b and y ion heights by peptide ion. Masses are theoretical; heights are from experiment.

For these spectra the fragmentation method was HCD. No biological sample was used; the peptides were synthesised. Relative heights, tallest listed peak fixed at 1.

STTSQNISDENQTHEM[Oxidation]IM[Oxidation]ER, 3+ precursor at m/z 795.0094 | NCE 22
189.09, int 0.07 (b2)
377.17, int 0.02 (b4)
505.23, int 0.03 (b5)
619.27, int 0.03 (b6)
660.79, int 0.06 (y10 2+)
711.32, int 0.02 (y5)
725.31, int 0.09 (y11 2+)
782.82, int 0.15 (y12 2+)
826.34, int 1.00 (y13 2+)
882.88, int 0.35 (y14 2+)
939.90, int 0.57 (y15 2+)
1003.93, int 0.21 (y16 2+)
1047.45, int 0.38 (y17 2+)
1097.97, int 0.24 (y18 2+)

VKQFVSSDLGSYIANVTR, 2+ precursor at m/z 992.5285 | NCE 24
228.17, int 0.15 (b2)
356.23, int 0.16 (b3)
489.28, int 0.11 (y4)
503.30, int 0.17 (b4)
560.32, int 0.21 (y5)
602.37, int 0.37 (b5)
836.46, int 0.13 (y7)
878.95, int 0.17 (y16 2+)
891.46, int 0.31 (b8)
923.49, int 0.13 (y8)
942.99, int 0.21 (y17 2+)
980.52, int 0.53 (y9)
1004.54, int 0.29 (b9)
1093.60, int 0.29 (y10)
1208.63, int 0.12 (y11)
1295.66, int 0.18 (y12)
1382.69, int 1.00 (y13)
1481.76, int 0.43 (y14)
1628.83, int 0.32 (y15)
1756.89, int 0.17 (y16)

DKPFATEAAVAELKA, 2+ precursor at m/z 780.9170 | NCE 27
218.15, int 0.20 (y2)
244.13, int 0.18 (b2)
331.23, int 0.13 (y3)
341.18, int 0.01 (b3)
460.28, int 0.05 (y4)
466.23, int 0.02 (b9 2+)
488.25, int 0.03 (b4)
515.76, int 0.01 (b10 2+)
531.31, int 0.11 (y5)
551.28, int 0.03 (b11 2+)
559.29, int 0.07 (b5)
615.80, int 0.04 (b12 2+)
630.38, int 0.05 (y6)
659.36, int 1.00 (y13 2+)
660.34, int 0.04 (b6)
701.42, int 0.06 (y7)
723.40, int 0.13 (y14 2+)
736.39, int 0.06 (b14 2+)
860.41, int 0.03 (b8)
901.50, int 0.09 (y9)
931.45, int 0.05 (b9)
1002.55, int 0.18 (y10)
1030.52, int 0.07 (b10)
1073.58, int 0.20 (y11)
1101.56, int 0.05 (b11)
1220.65, int 0.11 (y12)
1230.60, int 0.15 (b12)
1317.70, int 0.47 (y13)
1343.68, int 0.12 (b13)

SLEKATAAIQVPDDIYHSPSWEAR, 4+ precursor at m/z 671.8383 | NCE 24
175.12, int 0.01 (y1)
201.12, int 0.03 (b2)
246.16, int 0.02 (y2)
330.17, int 0.01 (b3)
351.20, int 0.01 (b7 2+)
373.19, int 0.01 (y6 2+)
375.20, int 0.01 (y3)
386.71, int 0.05 (b8 2+)
443.26, int 0.12 (b9 2+)
458.26, int 0.01 (b4)
507.28, int 0.16 (b10 2+)
524.91, int 0.20 (y13 3+)
529.30, int 0.01 (b5)
556.82, int 0.06 (b11 2+)
557.93, int 0.04 (y14 3+)
561.28, int 0.01 (y4)
566.76, int 0.01 (y9 2+)
600.62, int 0.01 (y15 3+)
623.30, int 0.01 (y10 2+)
630.35, int 0.01 (b6)
638.31, int 0.01 (y16 3+)
680.82, int 0.03 (y11 2+)
701.38, int 0.03 (b7)
719.35, int 0.01 (y19 3+)
738.33, int 0.02 (y12 2+)
745.36, int 0.03 (y6)
772.42, int 0.31 (b8)
786.86, int 1.00 (y13 2+)
828.74, int 0.01 (y22 3+)
832.39, int 0.04 (y7)
836.39, int 0.22 (y14 2+)
858.45, int 0.01 (b16 2+)
866.44, int 0.01 (y23 3+)
885.50, int 0.10 (b9)
900.42, int 0.09 (y15 2+)
956.96, int 0.01 (y16 2+)
969.45, int 0.03 (y8)
992.48, int 0.01 (y17 2+)
1013.56, int 0.10 (b10)
1112.63, int 0.03 (b11)
1132.52, int 0.02 (y9)

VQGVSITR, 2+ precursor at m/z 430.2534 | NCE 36
175.12, int 0.20 (y1)
228.13, int 0.14 (b2)
238.65, int 0.01 (y4 2+)
276.17, int 0.14 (y2)
285.16, int 0.11 (b3)
288.18, int 0.01 (y5 2+)
389.25, int 0.08 (y3)
471.26, int 0.01 (b5)
476.28, int 0.35 (y4)
575.35, int 0.09 (y5)
632.37, int 1.00 (y6)
760.43, int 0.11 (y7)